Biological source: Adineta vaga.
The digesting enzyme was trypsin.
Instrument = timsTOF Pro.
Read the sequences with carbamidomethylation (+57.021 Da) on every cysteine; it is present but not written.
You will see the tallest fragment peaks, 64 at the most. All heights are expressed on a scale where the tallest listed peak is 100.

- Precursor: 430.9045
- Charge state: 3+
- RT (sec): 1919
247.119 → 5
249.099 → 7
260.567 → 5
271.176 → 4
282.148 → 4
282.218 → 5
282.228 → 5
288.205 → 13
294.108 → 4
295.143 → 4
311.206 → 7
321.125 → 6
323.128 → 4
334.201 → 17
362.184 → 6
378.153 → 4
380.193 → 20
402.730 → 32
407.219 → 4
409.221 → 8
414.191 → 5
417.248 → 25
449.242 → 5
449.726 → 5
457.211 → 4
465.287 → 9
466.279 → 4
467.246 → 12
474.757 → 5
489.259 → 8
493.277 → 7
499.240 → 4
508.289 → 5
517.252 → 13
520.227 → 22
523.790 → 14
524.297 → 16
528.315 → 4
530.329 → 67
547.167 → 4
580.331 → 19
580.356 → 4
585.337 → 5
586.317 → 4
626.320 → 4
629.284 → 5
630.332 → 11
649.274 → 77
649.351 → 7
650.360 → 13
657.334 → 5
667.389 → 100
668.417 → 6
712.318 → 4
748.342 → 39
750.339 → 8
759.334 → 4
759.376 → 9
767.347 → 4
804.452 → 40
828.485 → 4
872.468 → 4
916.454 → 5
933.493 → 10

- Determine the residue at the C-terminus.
  R (arginine).

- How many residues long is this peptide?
  The peptide is 10 residues long.

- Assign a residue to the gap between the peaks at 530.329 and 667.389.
  That is a gap of 137.060, so it matches histidine (H) (residue mass 137.059).

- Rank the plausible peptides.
  MLIEHHIELR
How sure: near certain, 99%

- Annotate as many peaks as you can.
  271.18 [y2-NH3]; 288.21 [y2]; 334.20 [y5^2]; 362.18 [int(IEH-H2O)]; 380.19 [int(IEH)]; 402.73 [y6^2]; 417.25 [y3]; 467.25 [y7^2]; 493.28 [int(LIEH)]; 517.25 [int(IEHH)]; 523.79 [y8^2]; 530.33 [y4]; 580.33 [y9^2]; 650.36 [y5-NH3]; 667.39 [y5]; 804.45 [y6]; 916.45 [y7-NH3]; 933.49 [y7]

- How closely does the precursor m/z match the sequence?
  m/z (calc) = 430.9044; error = +0.2 ppm.

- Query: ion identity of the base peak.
  The m/z 667.389 peak is y5, meaning the last 5 residues (HIELR), charge 1+.

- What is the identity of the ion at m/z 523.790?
  m/z 523.790 is labelled y8^2, which refers to the last 8 residues (IEHHIELR), charge 2+.